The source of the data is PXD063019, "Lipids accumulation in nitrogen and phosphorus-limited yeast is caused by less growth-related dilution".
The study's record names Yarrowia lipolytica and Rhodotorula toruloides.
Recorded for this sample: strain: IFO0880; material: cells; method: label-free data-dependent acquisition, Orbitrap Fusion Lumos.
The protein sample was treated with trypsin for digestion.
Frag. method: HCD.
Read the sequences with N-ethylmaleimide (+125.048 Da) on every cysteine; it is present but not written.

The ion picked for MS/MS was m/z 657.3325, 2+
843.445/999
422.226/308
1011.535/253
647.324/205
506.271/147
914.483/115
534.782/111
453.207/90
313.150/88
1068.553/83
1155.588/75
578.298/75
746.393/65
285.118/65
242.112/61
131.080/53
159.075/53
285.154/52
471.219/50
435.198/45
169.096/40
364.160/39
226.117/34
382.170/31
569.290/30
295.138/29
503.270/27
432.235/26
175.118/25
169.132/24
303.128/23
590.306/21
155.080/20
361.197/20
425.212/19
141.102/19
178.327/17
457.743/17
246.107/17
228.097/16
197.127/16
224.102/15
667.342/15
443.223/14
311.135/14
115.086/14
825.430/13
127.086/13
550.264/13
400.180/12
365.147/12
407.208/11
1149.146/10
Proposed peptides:
#1 SASGPAPVGSAAWR (0.99)
Molecular formula: C57H88N18O18
Mass error: -1.5 ppm
Matched intensity: 93%
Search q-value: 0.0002
Source protein: Eukaryotic translation initiation factor 3 subunit A (TIF32, A0A511K8Y7)
Organism: Rhodotorula toruloides
Peak assignments: int(GP-28) 127.086; a2 131.080; int(PA-28) 141.102; int(GP) 155.080; b2 159.075; int(PA) 169.096; int(PV-28) 169.132; y1 175.118; int(PV) 197.127; int(SGP-18) 224.102; int(GPA) 226.117; b3-18 228.097; int(SGP) 242.112; b3 246.107; b4-18 285.118; b4 303.128; int(ASGP) 313.150; y2 361.197; b5-18 382.170; b5 400.180; y8^2 422.226; y3 432.235; a6 443.223; b6-18 453.207; y9^2 457.743; b6 471.219; y4 503.270; y10^2 506.271; y11^2 534.782; b7-18 550.264; y12-18^2 569.290; y12^2 578.298; y5 590.306; y6 647.324; b8 667.342; y7 746.393; y8-18 825.430; y8 843.445; y9 914.483; y10 1011.535; y11 1068.553; y12 1155.588